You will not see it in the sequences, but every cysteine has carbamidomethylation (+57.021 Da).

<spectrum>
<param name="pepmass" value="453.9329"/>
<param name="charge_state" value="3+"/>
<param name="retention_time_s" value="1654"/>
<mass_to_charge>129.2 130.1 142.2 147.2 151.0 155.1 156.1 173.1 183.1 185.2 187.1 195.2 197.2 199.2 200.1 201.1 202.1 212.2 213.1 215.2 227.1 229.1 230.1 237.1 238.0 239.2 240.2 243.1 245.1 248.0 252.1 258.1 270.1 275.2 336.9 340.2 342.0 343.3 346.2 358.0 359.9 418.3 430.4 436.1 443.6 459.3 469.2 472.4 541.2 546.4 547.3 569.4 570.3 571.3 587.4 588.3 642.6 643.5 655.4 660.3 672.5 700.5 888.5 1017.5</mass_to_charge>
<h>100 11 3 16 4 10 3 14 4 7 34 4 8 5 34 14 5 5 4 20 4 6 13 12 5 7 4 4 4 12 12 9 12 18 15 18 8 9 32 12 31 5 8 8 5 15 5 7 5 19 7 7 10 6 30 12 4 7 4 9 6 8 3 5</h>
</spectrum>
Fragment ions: 147.2 y1 +K, 275.2 y2 +K, 346.2 y3 +A, 459.3 y4 +I, 546.4 y5 +S, 660.3 y6 +N, 888.5 y8 +DL, 1017.5 y9 +E, 340.2 y9^3+, 230.1 b2 +KT, 343.3 b3 +L, 472.4 b4 +E, 587.4 b5 +D, 700.5 b6 +L, 129.2 y1-H2O, 212.2 b2-H2O, 569.4 b5-H2O, 570.3 b5-NH3, 547.3 y5 isotope, 588.3 b5 isotope
Candidate: KTLEDLNSIAKK
Estimated probability: 99%
Monoisotopic mass: 1358.7769 Da | Error: -0.0 ppm | Share of listed intensity explained: 46% | Bonds covered: 10 of 11 | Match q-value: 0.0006 | From protein: Peptide hydrolase (FOXG_02417, A0A0J9UEX1) | Residues: 39-50 | Observed mass: 1358.777 Da

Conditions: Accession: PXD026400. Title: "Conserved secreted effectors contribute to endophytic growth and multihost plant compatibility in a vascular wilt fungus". The biological source of the sample is Fusarium oxysporum f. sp. lycopersici 4287. Sample conditions: strain: 4287; extract: secreted proteins, 3 kDa cutoff concentrate, in-gel trypsin digest. Cleaved with trypsin. MS/MS acquired on LTQ Orbitrap Elite. Low-resolution MS/MS; allow 0.5 m/z on fragment masses.